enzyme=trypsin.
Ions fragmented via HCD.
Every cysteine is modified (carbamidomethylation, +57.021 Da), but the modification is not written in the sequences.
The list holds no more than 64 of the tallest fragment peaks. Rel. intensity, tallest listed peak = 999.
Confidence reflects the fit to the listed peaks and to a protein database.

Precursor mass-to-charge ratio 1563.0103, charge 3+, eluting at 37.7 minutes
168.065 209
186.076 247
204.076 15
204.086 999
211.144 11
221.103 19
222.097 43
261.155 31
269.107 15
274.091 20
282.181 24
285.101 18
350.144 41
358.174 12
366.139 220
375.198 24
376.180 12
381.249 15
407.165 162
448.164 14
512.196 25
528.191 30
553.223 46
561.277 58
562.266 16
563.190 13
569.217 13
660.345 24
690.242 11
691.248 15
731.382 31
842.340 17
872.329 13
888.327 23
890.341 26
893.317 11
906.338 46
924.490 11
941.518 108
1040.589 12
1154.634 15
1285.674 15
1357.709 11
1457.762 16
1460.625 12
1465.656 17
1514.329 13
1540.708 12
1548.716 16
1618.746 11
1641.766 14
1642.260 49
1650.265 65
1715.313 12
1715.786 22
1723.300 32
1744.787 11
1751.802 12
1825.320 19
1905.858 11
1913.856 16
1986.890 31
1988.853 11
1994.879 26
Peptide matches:
#1 M(+15.99)HYDQSQPPYYNVTAMNVPIAVWNGGK, glycosylated (about 1591 Da of glycan, composition uncertain) | 90%
Precursor neutral mass: 4686.009 Da
Peak assignments: 168.065 ox HexNAc-2H2O | 186.076 ox HexNAc-H2O | 204.086 ox HexNAc | 211.144 internal PI | 221.103 b2-CH4SO | 261.155 y3 | 282.181 internal PIA | 285.101 b2 | 358.174 y4-NH3 | 366.139 ox HexHexNAc | 375.198 y4 | 381.249 internal VPIA | 448.164 b3 | 512.196 ox HexHexNAcFuc | 528.191 ox Hex2HexNAc | 561.277 y5 | 563.190 b4 | 660.345 y6 | 691.248 b5 | 731.382 y7 | 842.340 b7-CH4SO | 888.327 b7-H2O | 906.338 b7 | 924.490 y9-NH3 | 941.518 y9 | 1040.589 y10 | 1154.634 y11 | 1285.674 y12 | 1457.762 y14 | 1548.716 Y0(2+) | 1650.265 Y1(2+) | 1723.300 Y1+Fuc(2+) | 1751.802 Y2(2+) | 1913.856 Y4(2+) | 1994.879 Y5(2+)